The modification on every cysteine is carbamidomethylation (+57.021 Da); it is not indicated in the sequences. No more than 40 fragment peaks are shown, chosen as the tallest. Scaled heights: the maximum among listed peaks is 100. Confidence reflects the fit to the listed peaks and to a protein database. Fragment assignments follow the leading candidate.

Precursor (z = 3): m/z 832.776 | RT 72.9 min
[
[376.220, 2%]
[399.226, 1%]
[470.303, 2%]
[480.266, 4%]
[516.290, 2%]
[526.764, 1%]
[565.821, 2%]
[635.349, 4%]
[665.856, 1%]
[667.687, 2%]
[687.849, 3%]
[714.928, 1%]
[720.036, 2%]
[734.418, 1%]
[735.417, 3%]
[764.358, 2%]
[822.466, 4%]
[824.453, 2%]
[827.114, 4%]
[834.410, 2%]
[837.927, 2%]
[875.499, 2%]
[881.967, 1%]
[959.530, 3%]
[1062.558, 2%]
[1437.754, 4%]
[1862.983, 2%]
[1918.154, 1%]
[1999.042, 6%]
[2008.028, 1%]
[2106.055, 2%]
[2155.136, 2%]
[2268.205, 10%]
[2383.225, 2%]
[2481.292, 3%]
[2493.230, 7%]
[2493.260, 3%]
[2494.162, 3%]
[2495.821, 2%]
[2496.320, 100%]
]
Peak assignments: 376.220: y4+ | 399.226: b4+ | 480.266: y9++ | 635.349: b6+ | 665.856: y13++ | 734.418: b7+ | 822.466: y8+ | 824.453: y16++ | 827.114: parent-NH3+++ | 837.927: b16++ | 881.967: y17++ | 959.530: y9+ | 1999.042: y19+ | 2008.028: b19+ | 2155.136: y21+ | 2268.205: y22+ | 2383.225: y23+ | 2496.320: parent+
Ranking: {"IDLGVHVDGFISNVAHSFVIGATK": "confident"}
Monoisotopic mass: 2495.3173 Da; Backbone bonds with an ion: 13 of 23; Order not fixed by the main ion series: G9-I11, S12-A15, S17-V19, G21-K24

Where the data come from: The protease here was trypsin. Instrument for these spectra: timsTOF Pro.